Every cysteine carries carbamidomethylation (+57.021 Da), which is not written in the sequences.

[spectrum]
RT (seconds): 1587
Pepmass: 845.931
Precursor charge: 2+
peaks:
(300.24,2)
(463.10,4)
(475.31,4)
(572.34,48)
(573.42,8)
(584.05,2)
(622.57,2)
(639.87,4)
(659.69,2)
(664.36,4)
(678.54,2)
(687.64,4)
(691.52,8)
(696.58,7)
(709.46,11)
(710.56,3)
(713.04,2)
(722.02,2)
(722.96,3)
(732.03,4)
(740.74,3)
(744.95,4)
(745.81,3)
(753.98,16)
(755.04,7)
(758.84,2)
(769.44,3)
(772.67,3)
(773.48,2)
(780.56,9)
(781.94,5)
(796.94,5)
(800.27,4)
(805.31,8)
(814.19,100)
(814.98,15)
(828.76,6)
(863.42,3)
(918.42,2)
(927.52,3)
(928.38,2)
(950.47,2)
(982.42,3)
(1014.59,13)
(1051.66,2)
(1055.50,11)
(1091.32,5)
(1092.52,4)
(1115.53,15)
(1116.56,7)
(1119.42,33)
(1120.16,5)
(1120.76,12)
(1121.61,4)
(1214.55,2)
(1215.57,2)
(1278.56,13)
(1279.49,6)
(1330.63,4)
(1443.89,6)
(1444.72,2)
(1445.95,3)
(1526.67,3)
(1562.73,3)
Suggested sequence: AIDIYTSM(+15.99)AHPNITK
ID confidence: very strong, 99%
Could also be: none
Modified residues: oxidation on M8
Backbone bonds with an ion: 12 of 14
Protein match: Nucleoside phosphorylase, putative (Tb08.29H22.830, Q57VZ2)
Protein positions: 195-209
Measured neutral mass: 1689.847 Da
Explained peaks:
300.24: b3
475.31: y4
572.34: y5
573.42: y5 isotope
639.87: y11++
691.52: y6-H2O
696.58: y12++
709.46: y6
710.56: y6 isotope
753.98: y13++
780.56: y7
927.52: y8
928.38: y8 isotope
982.42: b9
1014.59: y9
1115.53: y10
1116.56: y10 isotope
1119.42: b10
1278.56: y11
1279.49: y11 isotope
1330.63: b12
1443.89: b13
1444.72: b13 isotope
1526.67: b14-H2O

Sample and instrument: The sample comes from Trypanosoma brucei. Peptides were generated by digestion with trypsin. The instrument was LTQ Orbitrap, and the fragmentation method was CID. Fragment m/z values are accurate only to about 0.5.